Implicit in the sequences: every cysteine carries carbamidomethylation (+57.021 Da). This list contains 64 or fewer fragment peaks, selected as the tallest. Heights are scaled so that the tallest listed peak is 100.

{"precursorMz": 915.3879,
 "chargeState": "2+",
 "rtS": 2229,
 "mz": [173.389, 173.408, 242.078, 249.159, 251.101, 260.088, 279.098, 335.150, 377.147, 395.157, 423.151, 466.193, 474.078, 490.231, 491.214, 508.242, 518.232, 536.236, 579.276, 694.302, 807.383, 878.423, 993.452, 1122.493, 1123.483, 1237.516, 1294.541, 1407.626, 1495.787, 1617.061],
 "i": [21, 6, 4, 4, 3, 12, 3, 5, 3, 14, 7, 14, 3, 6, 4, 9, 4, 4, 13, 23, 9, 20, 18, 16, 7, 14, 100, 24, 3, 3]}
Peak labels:
| m/z | ion |
|---|---|
| 335.150 | y2+ |
| 466.193 | y3+ |
| 579.276 | y4+ |
| 694.302 | y5+ |
| 807.383 | y6+ |
| 878.423 | y7+ |
| 993.452 | y8+ |
| 1122.493 | y9+ |
| 1237.516 | y10+ |
| 1294.541 | y11+ |
| 1407.626 | y12+ |
| 260.088 | b3+ |
| 423.151 | b4+ |
| 536.236 | b5+ |
| 242.078 | b3-H2O+ |
| 395.157 | a4+ |
| 508.242 | a5+ |
| 251.101 | internal DY-CO |
| 279.098 | internal DY |
Candidate sequences:
1) GSDYLGDQ(deam)DAIDIMCR	firm, 99%
Molecular formula: C74H116N20O30S2
Backbone bonds with an ion: 12 of 15
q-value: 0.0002
From protein: Succinate dehydrogenase flavoprotein subunit (sdhA, A0A0D8FVX5)
Order taken from the database: G1-D3, C15-R16

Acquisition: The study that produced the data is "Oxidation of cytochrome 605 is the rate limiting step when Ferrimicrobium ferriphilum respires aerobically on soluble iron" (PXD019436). The sample analysed here came from Ferrimicrobium acidiphilum DSM 19497. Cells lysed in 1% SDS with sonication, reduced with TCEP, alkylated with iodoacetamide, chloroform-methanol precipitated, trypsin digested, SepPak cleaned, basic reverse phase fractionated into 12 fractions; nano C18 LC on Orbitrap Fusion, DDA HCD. Digest: trypsin. Tandem mass spectra were obtained on Orbitrap Fusion by means of HCD fragmentation.